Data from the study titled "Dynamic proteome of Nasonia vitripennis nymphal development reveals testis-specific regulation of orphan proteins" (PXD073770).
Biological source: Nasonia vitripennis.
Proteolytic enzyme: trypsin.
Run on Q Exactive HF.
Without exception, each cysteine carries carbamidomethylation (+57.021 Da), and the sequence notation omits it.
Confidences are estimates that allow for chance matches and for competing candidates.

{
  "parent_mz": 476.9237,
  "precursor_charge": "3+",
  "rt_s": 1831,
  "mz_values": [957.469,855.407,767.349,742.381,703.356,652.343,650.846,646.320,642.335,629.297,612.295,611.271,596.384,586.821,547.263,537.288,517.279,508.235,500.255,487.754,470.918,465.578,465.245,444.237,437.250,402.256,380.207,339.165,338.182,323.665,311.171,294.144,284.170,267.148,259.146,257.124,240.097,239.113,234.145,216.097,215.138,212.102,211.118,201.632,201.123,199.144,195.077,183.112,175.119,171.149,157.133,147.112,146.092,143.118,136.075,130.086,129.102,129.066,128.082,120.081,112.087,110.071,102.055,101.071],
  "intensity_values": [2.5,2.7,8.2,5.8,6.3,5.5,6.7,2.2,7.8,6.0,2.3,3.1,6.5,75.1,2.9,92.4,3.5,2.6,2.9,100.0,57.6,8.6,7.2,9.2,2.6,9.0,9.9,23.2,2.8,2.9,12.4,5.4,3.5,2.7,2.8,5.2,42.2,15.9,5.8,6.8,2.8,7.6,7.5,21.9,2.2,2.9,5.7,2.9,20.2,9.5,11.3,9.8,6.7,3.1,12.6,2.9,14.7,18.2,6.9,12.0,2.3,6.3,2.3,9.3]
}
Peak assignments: 101.07 (a1+); 102.06 (Imm-E); 112.09 (Imm-R-NH3); 171.15 (VV-CO internal); 175.12 (y1+); 199.14 (VV internal); 201.63 (y3++); 216.10 (SQ internal); 239.11 (b2-H2O+); 240.10 (b2-NH3+); 257.12 (b2+); 259.15 (y4++); 323.67 (y5++); 338.18 (b3-H2O+); 339.17 (b3-NH3+); 380.21 (y6++); 402.26 (y3+); 437.25 (b4-H2O+); 444.24 (y7++); 470.92 (parent-H2O+++); 487.75 (y8++); 500.26 (y4-NH3+); 517.28 (y4+); 537.29 (y9++); 586.82 (y10++); 629.30 (y5-NH3+); 642.34 (y11-NH3++); 646.32 (y5+); 650.85 (y11++); 652.34 (b6-H2O+); 742.38 (y6-NH3+); 957.47 (y8-NH3+)
Candidate sequences:
* QQVVSQLEDARR (0.99)
Modified residues: none | Theoretical neutral mass: 1427.7481 Da | Precursor error: +0.8 ppm | Matched intensity: 73% | Organism: Nasonia vitripennis | Stretches of unproven order: A10-R11